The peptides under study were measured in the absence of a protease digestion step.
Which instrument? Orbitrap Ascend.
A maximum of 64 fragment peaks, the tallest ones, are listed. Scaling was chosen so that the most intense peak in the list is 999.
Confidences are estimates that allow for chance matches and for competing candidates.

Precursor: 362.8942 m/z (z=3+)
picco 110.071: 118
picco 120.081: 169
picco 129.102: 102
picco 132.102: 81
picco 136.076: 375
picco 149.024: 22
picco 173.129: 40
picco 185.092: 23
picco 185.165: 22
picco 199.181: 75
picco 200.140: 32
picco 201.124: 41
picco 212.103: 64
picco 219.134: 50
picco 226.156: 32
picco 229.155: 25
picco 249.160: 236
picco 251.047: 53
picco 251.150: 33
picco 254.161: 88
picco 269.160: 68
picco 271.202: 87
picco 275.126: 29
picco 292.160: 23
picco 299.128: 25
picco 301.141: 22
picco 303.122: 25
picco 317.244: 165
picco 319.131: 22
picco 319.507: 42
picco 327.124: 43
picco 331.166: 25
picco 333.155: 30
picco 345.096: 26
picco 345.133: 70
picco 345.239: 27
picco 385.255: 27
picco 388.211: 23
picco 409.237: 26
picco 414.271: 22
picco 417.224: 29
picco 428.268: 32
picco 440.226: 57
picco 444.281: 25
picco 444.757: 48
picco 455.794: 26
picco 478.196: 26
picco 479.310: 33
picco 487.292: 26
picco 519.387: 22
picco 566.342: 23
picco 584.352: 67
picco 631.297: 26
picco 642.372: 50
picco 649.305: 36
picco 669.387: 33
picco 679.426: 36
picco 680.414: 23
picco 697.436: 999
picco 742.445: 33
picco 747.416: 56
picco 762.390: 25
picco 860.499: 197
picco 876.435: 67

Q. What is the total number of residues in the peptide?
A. It contains 9 residues.

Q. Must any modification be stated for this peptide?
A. No, nothing to report.

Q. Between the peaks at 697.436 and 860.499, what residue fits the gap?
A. gap=163.063; residue=tyrosine (Y); residue mass=163.063

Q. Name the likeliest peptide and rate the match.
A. ILYPRPKSL, probability 99%

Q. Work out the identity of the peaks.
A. 132.102 y1, 136.076 imm Y, 199.181 a2, 201.124 y2-H2O, 219.134 y2, 226.156 int(PK), 254.161 int(PR), 417.224 int(YPR), 444.281 y4, 479.310 int(PRPK), 487.292 b4, 566.342 int(PRPKS), 679.426 y6-H2O, 680.414 y6-NH3, 697.436 y6, 860.499 y7

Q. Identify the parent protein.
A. Short coiled-coil protein (SCOC, Q9UIL1), residues 66 to 74.

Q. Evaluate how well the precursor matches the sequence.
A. By calculation the m/z is 362.8938, which means an error of +1.0 ppm.